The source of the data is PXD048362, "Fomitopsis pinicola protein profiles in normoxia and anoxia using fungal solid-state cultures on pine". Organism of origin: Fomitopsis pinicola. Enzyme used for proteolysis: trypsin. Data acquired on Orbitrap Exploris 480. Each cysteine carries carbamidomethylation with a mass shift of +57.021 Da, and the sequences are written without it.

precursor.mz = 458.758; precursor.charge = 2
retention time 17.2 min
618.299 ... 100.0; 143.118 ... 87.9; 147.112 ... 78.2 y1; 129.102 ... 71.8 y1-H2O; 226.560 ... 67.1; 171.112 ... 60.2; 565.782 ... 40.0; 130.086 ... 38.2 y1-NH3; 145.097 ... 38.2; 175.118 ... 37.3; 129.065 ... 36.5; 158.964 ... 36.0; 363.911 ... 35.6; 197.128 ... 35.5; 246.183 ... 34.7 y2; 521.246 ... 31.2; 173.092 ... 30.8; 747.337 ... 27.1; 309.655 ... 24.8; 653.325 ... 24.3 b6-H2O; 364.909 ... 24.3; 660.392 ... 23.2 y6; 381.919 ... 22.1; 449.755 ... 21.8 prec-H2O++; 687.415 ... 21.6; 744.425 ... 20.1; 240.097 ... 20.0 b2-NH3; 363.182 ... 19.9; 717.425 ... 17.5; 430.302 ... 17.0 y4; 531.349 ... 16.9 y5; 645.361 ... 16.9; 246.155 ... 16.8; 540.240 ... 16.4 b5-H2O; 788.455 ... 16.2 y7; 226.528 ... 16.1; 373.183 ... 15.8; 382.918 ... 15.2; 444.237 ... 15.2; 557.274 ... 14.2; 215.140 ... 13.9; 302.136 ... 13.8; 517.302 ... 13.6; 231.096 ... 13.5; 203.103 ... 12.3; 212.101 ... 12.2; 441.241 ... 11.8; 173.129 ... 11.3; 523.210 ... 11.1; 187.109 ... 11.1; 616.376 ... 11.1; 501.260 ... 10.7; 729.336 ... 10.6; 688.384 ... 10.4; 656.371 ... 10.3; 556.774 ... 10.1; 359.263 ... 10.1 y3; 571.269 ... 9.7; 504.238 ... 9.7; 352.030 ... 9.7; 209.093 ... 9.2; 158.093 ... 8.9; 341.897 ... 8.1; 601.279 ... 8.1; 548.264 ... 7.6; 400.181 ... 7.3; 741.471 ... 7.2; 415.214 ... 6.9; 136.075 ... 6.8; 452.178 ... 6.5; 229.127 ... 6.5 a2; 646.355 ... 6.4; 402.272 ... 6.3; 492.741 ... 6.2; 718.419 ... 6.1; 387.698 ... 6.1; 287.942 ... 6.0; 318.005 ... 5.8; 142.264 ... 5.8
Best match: QQETALVK, probability 0.99
Modified residues: none | Monoisotopic mass: 915.5025 Da | Share of listed intensity explained: 24% | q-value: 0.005 | From protein: PCI domain-containing protein (FOMPIDRAFT_1024375, S8FKV7) | Location: 46-53 | Observed mass: 915.501 Da | Order not shown by the fragments: none